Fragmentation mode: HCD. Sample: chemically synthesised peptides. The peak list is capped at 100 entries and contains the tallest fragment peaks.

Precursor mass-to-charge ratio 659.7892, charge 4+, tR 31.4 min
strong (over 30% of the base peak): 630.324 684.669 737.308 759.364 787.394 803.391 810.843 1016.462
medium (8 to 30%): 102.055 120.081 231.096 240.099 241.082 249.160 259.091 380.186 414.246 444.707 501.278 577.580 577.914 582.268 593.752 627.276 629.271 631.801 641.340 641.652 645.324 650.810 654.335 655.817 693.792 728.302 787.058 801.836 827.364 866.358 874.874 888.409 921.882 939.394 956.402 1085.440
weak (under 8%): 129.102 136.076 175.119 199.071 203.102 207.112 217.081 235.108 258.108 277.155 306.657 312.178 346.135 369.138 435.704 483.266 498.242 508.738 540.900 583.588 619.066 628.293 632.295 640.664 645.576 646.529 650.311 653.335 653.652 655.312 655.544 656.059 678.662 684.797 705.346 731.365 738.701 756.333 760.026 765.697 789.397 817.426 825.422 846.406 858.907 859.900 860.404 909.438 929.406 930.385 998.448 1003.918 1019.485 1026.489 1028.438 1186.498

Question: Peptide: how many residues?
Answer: Number of residues: 23.

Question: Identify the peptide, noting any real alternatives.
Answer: RGSISEEEQFSEATEEAEEGEHR, 0.99

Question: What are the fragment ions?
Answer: 102.055 [Imm-E]; 120.081 [Imm-F]; 175.119 [y(1)]; 199.071 [int SE-18]; 203.102 [int TE-28]; 207.112 [int FS-28]; 217.081 [int SE]; 231.096 [int TE]; 235.108 [int FS]; 240.099 [int EQ-18]; 241.082 [int EE-18]; 258.108 [int EQ]; 259.091 [int EE]; 306.657 [b(6)-18^2]; 312.178 [y(2)]; 380.186 [b(7)^2]; 414.246 [b(4)]; 435.704 [b(8)-18^2]; 444.707 [b(8)^2]; 483.266 [b(5)-18]; 498.242 [y(4)]; 501.278 [b(5)]; 508.738 [b(9)^2]; 540.900 [y(14)^3]; 582.268 [b(10)^2]; 583.588 [y(15)^3]; 593.752 [y(10)^2]; 629.271 [y(11)^2]; 630.324 [b(6)]; 693.792 [y(12)^2]; 728.302 [y(13)-18^2]; 731.365 [a(7)]; 737.308 [y(13)^2]; 756.333 [y(6)]; 759.364 [b(7)]; 801.836 [y(14)-18^2]; 810.843 [y(14)^2]; 827.364 [y(7)]; 866.358 [y(15)-17^2]; 874.874 [y(15)^2]; 888.409 [b(8)]; 930.385 [y(16)-18^2]; 939.394 [y(16)^2]; 956.402 [y(8)]; 998.448 [b(9)-18]; 1003.918 [y(17)^2]; 1016.462 [b(9)]; 1085.440 [y(9)]; 1186.498 [y(10)]